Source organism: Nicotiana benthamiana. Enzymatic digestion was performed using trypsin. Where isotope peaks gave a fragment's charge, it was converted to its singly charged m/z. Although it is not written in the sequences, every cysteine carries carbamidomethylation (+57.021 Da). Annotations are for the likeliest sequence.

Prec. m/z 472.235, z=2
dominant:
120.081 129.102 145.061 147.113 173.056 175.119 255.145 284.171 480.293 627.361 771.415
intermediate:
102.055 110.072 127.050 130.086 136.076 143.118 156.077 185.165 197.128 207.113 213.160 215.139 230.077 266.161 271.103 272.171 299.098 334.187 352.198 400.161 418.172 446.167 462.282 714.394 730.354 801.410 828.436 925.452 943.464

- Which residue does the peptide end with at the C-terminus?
  It is lysine (K).

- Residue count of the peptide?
  The peptide is 9 residues long.

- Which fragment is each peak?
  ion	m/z
y1	147.113
y2	284.171
y4	480.293
y5	627.361
y6	714.394
y7	771.415
y8	828.436
b2	173.056
b3	230.077
y1-H2O	129.102
y1-NH3	130.086
y2-H2O	266.161
y4-H2O	462.282
b4-H2O	299.098
b5-H2O	446.167
a2	145.061
parent	943.464
internal-PV	197.128
internal-PVH	334.187
H immonium	110.072
F immonium	120.081

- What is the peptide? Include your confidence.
  N[+0.9840]GGSFPVHK, probability 99%

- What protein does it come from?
  60S ribosomal protein L6-like isoform X1 (LOC104222608, A0A1U7WD54, Nicotiana sylvestris), residues 37 to 45 (not unique: other genes encoding it, 2).

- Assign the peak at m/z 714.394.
  The ion y6 accounts for m/z 714.394: the last 6 residues (SFPVHK), charge 1+.